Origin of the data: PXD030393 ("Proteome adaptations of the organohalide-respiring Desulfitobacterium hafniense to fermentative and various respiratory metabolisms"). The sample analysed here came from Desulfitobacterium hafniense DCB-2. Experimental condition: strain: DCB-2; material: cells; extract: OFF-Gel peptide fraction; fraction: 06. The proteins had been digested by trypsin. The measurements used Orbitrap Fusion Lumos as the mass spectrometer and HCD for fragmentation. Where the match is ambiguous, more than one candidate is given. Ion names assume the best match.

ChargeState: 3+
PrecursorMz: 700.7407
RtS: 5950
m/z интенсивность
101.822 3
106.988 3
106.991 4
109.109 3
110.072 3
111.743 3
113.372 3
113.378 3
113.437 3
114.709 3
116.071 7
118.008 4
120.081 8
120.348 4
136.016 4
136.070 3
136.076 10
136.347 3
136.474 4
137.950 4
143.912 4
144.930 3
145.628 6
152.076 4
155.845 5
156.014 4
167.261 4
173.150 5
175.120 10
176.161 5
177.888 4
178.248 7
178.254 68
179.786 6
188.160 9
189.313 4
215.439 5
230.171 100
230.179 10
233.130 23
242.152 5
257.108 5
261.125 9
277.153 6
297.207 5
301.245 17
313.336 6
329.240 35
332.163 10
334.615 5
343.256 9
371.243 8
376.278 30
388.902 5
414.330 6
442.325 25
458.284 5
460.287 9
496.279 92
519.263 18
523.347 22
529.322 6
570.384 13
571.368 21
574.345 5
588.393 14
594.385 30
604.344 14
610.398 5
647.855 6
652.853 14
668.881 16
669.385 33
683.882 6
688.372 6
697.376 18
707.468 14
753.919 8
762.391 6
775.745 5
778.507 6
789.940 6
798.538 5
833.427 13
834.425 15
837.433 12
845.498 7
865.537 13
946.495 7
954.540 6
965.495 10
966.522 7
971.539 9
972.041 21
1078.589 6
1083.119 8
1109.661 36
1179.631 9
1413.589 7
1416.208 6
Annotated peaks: 120.081 (Imm-F), 230.171 (whole tag), 332.163 (internal PFS), 376.278 (y1), 496.279 (b5++), 519.263 (b3), 523.347 (y2), 594.385 (y3), 652.853 (b8-H2O++), 688.372 (b9-H2O++), 697.376 (b9++), 707.468 (y4), 753.919 (b10++), 778.507 (y5), 865.537 (y6), 1109.661 (y8)
Likeliest peptide: [TMT6plex]-SSDK[TMT6plex]DPFSALAFK[TMT6plex] [99%]
Formula: C88[13C]12H157N18[15N]3O27
Precursor error: +6.2 ppm
Intensity explained: 37%
Bonds covered: 8 of 12
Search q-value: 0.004
Protein match: Elongation factor G (fusA, B8G1W3)
Species: Desulfitobacterium hafniense
Measured neutral mass: 2099.200 Da
Stretches of unproven order: S1-D3, K4-D5, P6-F7